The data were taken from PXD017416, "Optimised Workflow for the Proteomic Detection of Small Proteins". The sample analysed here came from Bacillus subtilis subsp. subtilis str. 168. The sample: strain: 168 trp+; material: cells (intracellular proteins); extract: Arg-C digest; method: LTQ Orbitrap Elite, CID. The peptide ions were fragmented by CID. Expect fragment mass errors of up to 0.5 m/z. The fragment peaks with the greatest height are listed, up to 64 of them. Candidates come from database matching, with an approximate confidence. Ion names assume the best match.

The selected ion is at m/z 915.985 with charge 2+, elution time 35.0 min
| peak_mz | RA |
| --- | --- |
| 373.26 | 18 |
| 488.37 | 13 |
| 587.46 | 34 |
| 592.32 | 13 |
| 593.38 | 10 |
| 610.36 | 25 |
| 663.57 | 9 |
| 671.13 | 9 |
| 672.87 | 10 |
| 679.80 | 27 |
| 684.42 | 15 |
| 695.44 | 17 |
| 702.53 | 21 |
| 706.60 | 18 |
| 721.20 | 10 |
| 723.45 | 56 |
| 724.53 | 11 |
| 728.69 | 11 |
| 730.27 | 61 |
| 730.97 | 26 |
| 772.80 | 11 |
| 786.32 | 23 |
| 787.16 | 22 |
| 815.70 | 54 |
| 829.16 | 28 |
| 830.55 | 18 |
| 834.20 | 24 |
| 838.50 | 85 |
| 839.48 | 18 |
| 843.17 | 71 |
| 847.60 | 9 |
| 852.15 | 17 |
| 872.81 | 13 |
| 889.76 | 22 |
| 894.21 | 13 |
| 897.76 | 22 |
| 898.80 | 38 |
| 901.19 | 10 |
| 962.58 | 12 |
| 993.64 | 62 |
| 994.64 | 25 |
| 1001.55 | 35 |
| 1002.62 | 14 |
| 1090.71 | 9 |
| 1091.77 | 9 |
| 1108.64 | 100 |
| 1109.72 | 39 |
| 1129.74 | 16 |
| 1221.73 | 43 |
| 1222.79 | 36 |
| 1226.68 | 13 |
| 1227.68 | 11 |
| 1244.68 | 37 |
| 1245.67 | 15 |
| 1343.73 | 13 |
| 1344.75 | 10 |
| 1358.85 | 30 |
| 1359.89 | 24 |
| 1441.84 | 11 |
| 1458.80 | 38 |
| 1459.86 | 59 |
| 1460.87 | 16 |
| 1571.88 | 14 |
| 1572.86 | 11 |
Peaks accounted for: 373.26 y3 +LLK | 488.37 y4 +D | 587.46 y5 +V | 702.53 y6 +D | 830.55 y7 +K | 993.64 y8 +Y | 1108.64 y9 +D | 1221.73 y10 +I | 1358.85 y11 +H | 1459.86 y12 +T | 815.70 y14 2+ +GI | 872.81 y15 2+ +N | 610.36 b6 | 723.45 b7 +I | 838.50 b8 +D | 1001.55 b9 +Y | 1129.74 b10 +K | 1244.68 b11 +D | 1343.73 b12 +V | 1458.80 b13 +D | 1571.88 b14 +L | 843.17 b15 2+ +L | 684.42 y6-H2O | 592.32 b6-H2O | 1226.68 b11-H2O | 695.44 a7 | 730.27 y12 2+ or b13 2+ | 724.53 b7 iso1 | 839.48 b8 iso1 | 994.64 y8 iso1 | 1002.62 b9 iso1 | 1109.72 y9 iso1 | 1222.79 y10 iso1 | 1245.67 b11 iso1 | 1344.75 b12 iso1 | 1359.89 y11 iso1 | 1460.87 y12 iso1
Matches:
#1 SNGITHIDYKDVDLLK (confidence 0.99)
Bonds covered: 14 of 15 | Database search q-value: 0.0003 | From protein: Small ribosomal subunit protein bS18 (rpsR, P21475) | Taxon: Bacillus subtilis | Precursor neutral mass: 1829.955 Da | Stretches of unproven order: G3-I4